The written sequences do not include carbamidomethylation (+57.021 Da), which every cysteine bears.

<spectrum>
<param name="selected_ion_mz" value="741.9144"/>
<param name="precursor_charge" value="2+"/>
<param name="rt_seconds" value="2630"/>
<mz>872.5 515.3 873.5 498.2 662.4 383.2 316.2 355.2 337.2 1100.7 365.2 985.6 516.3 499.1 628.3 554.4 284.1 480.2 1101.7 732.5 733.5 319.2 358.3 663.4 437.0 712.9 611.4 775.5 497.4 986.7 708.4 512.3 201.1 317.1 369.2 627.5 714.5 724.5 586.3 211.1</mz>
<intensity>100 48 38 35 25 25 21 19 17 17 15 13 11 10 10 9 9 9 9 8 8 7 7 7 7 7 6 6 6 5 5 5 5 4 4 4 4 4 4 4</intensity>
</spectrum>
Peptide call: (pyro)-QATVDLPLFPVTAK, firm, 99%
Modified residues: cyclisation to pyroglutamate on the N-terminus; Molecular formula: C70H111N15O20; Calculated monoisotopic mass: 1481.8130 Da; Precursor error: +0.9 ppm; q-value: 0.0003; Neutral mass: 1481.814 Da; Order not shown by the fragments: Q1-T3, P10-V11, T12-K14
Labelled peaks:
- y8, 872.5
- y5, 515.3
- y8 iso1, 873.5
- b5, 498.2
- y6, 662.4
- b4, 383.2
- a4, 355.2
- y10, 1100.7
- b4-H2O, 365.2
- y9, 985.6
- y5 iso1, 516.3
- b5 iso1, 499.1
- b3, 284.1
- b5-H2O, 480.2
- y10 iso1, 1101.7
- y3, 319.2
- y6 iso1, 663.4
- y8 2+, 437.0
- b6, 611.4
- y7, 775.5
- y5-H2O, 497.4
- y9 iso1, 986.7
- b7, 708.4
- y2-NH3, 201.1

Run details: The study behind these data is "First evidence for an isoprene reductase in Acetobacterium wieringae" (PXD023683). Recorded for this sample: organism: enrichment culture (Acetobacterium wieringae and Comamonas sp.); material: cells; medium: H2/bicarbonate minimal medium; treatment: isoprene; time: 10 days. The proteins underwent trypsin digestion. Note that the data were acquired on Orbitrap Fusion Lumos with HCD fragmentation. Fragment tolerance: 0.5 m/z.